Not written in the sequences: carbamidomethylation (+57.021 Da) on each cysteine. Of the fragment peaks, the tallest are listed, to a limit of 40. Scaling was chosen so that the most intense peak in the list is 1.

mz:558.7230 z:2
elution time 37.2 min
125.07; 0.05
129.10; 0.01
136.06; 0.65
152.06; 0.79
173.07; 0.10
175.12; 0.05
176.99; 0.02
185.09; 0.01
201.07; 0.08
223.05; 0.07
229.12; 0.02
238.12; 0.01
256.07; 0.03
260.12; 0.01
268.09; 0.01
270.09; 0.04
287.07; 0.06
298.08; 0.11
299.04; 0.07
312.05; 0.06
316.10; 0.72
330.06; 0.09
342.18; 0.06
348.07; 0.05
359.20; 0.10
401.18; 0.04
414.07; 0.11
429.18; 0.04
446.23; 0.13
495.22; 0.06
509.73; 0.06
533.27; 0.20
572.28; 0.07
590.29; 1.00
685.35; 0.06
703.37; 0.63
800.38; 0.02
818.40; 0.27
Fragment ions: 175.12 -> y1, 185.09 -> internal-SP, 201.07 -> b2-H3PO4, 229.12 -> internal-DL, 299.04 -> b2, 316.10 -> b3-H3PO4, 342.18 -> y3-NH3, 359.20 -> y3, 414.07 -> b3, 429.18 -> b4-H3PO4, 446.23 -> y4, 509.73 -> parent-H3PO4++, 533.27 -> y5, 572.28 -> y6-H2O, 590.29 -> y6, 703.37 -> y7, 800.38 -> y8-H2O, 818.40 -> y8
Candidate: S[Phospho]MDLGSSPSR
Certainty: very strong
Chemical formula: C40H70N13O20PS
Precursor mass error: -0.4 ppm
Bond coverage: 7 of 9
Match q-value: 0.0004
Protein match: Isoform 5 of Partitioning defective 3 homolog (PARD3, Q8TEW0-5)
Protein's organism: Homo sapiens

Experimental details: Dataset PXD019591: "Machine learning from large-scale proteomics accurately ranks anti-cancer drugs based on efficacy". Sample species: Homo sapiens. Sample details: material: cancer cell line. The enzyme used for digestion was trypsin. Instrument: Q Exactive Plus.